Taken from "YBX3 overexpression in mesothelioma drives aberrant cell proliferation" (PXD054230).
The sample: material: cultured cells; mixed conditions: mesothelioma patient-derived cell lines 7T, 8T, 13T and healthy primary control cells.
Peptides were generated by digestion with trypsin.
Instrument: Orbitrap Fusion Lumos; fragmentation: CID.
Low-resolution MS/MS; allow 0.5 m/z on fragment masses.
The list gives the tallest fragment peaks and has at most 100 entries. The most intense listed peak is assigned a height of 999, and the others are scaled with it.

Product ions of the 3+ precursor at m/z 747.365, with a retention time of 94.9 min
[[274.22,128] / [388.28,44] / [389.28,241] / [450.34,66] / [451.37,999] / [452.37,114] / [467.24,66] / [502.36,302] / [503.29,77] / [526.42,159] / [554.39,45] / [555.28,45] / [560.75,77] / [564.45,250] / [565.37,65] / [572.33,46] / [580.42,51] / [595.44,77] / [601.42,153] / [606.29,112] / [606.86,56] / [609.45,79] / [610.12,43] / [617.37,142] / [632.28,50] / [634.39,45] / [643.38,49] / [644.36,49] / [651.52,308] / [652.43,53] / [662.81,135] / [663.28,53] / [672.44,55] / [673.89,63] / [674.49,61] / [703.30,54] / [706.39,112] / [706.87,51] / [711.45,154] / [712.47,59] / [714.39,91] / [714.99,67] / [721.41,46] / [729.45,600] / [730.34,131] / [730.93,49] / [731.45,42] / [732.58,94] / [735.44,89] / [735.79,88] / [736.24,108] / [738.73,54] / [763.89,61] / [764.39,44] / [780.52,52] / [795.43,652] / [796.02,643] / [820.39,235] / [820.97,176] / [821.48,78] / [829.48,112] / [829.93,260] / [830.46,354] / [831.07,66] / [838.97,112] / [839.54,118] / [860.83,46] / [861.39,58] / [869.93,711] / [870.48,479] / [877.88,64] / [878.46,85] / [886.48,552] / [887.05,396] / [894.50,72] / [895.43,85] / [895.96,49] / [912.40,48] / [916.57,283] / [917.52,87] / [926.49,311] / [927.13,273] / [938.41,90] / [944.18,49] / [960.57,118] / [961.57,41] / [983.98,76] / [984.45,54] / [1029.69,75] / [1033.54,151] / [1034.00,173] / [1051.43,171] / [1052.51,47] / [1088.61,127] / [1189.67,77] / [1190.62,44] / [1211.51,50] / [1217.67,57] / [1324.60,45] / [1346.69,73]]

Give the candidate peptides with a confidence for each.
{"(tmtpro)-DC(cam)GEDGLC(cam)ISDLVLDVR": 0.99}

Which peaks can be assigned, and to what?
y2 (274.22), y3 (389.28), y4 (502.36), y4 iso1 (503.29), b7^2+ (526.42), b2 (580.42), y10^2+ (595.44), y5 (601.42), b8^2+ (606.29), a3 (609.45), b9^2+ (662.81), b10^2+ (706.39), y6 (714.39), b11^2+ (763.89), b12^2+ (820.39), y7 (829.48), b13^2+ (869.93), y8 (916.57), y8 iso1 (917.52), b14^2+ (926.49), b6 (938.41), b15^2+ (983.98), y9 (1029.69), b7-H2O or b16^2+ (1033.54), b7 (1051.43), b7 iso1 (1052.51), y10 (1189.67), y10 iso1 (1190.62), b8 (1211.51), b9 (1324.60)

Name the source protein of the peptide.
Integrin alpha-2 (ITGA2, P17301), residues 788 to 804.